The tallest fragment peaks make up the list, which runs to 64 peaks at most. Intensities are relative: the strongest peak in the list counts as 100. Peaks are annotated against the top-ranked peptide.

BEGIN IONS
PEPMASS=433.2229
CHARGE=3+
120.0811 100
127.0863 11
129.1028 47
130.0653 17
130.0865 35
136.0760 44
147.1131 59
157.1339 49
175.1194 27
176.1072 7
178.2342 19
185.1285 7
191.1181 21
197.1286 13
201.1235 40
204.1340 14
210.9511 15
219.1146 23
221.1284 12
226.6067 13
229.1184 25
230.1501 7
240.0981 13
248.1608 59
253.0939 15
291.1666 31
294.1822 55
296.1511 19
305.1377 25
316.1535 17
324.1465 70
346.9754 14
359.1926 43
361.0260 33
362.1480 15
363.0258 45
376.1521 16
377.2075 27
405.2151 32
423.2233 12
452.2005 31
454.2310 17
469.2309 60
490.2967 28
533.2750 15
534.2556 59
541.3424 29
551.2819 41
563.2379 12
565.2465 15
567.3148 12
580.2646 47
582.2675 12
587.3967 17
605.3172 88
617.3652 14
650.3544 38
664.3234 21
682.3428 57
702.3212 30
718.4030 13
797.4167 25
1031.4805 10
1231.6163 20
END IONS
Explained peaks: 147.1131 y1; 248.1608 y2; 377.2075 y3; 490.2967 y4; 605.3172 y5; 718.4030 y6; 324.1465 b2; 452.2005 b3; 226.6067 b3(2+); 580.2646 b4; 129.1028 y1-18; 130.0865 y1-17; 230.1501 y2-18; 359.1926 y3-18; 563.2379 b4-17; 296.1511 a2
Rank 1: HWQQLDIETK, more likely than not; HWQQLDLETK, less likely

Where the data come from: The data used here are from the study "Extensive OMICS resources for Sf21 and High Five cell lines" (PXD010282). Species listed for the study: Spodoptera frugiperda and Trichoplusia ni. Recorded for this sample: strain: High Five; material: cells; extract: tryptic peptides, high pH reversed-phase prefractionated; method: MaxQuant Andromeda peak list, HCD FTMS. Digest: trypsin. Charge deconvolution was applied to those fragments whose charge was readable.